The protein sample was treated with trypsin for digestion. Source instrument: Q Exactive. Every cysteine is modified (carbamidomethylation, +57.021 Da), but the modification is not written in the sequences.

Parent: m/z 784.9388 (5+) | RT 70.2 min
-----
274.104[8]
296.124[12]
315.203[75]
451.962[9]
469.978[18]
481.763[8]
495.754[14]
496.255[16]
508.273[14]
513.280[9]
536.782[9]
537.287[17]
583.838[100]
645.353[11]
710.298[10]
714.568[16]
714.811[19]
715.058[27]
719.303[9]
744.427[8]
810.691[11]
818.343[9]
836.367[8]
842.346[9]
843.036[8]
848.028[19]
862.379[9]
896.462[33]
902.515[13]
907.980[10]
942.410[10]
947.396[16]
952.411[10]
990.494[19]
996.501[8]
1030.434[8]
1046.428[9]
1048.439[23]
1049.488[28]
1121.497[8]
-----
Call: DASEASKEETPSEN[Deamidated]GM[Oxidation]NNGDHEVASEDGPSSVSKDPAK via the M+1 peak, 25% / DASEASKEETPSENGM[Oxidation]NN[Deamidated]GDHEVASEDGPSSVSKDPAK via the M+1 peak, 20% / DASEASKEETPSENGM[Oxidation]NNGDHEVASEDGPSSVSKDPAK via the M+2 peak, 5% / other, 50%
A deamidated peptide is hard to tell from a heavier isotope of the unmodified one.
Matched peaks, assuming the first: [(315.203, "y3"), (645.353, "y6"), (744.427, "y7"), (508.273, "y10^2"), (536.782, "y11^2"), (274.104, "b3"), (818.343, "b8"), (947.396, "b9"), (1048.439, "b10"), (1030.434, "b10-H2O"), (537.287, "y11^2+i")]